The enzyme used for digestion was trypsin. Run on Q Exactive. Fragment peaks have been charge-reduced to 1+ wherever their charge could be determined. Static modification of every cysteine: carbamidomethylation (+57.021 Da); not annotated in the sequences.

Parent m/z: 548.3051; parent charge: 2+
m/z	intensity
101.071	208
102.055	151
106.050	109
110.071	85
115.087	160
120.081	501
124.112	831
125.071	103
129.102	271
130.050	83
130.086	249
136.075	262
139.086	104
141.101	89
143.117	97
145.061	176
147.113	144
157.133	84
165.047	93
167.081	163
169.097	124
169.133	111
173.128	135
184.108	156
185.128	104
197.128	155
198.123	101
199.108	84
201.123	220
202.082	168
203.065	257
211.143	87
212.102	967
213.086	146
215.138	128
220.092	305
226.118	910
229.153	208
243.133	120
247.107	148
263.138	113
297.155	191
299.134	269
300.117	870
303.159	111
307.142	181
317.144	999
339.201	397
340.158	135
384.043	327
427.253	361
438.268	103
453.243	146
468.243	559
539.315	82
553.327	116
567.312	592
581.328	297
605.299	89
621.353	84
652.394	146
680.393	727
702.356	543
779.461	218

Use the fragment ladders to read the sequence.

For precursor m/z 548.3051 and charge 2+: neutral mass 1094.596 Da.

y series, C-terminal end first, starting from the mass of water plus a proton (19.018):
y1 106.050: +87.032 = S
y2 220.092: +114.042 = N
y3 317.144: +97.052 = P
Beyond the last y ion, up to the whole peptide (MH+): 778.46 = unidentified residues

Reading the b ions from the N-terminus, with a proton (1.007) as the start:
b2 197.128: +196.121 = a mass that would fit P + V
b4 438.268: +241.140 = a mass that would fit L/I + Q
b5 567.312: +129.044 = E
b6 680.393: +113.081 = L/I
b7 779.461: +99.068 = V
MH+ less water exceeds the last b ion by 298.13, corresponding to unidentified residues

Combined: [196.121][241.140]ELVPNS. These steps give only the mass of each gap. Each L may be isoleucine.

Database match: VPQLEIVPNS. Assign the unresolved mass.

The gap of 196.121 is VP, calculated 196.121.
The gap of 241.140 is QL, calculated 241.143.
Peptide mass: 1094.597 Da (calculated).

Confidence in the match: 99%
Assigned peaks: 317.144: y_3; 300.117: y_3-NH3; 680.393: b_6; 567.312: b_5; 468.243: int PQLE; 339.201: int PQL; 220.092: y_2; 581.328: int PQLEI; 299.134: y_3-H2O; 203.065: y_2-NH3; 779.461: b_7; 101.071: immonium Q; 202.082: y_2-H2O; 197.128: b_2; 102.055: immonium E; 169.133: a_2; 106.050: y_1; 438.268: b_4; 539.315: a_5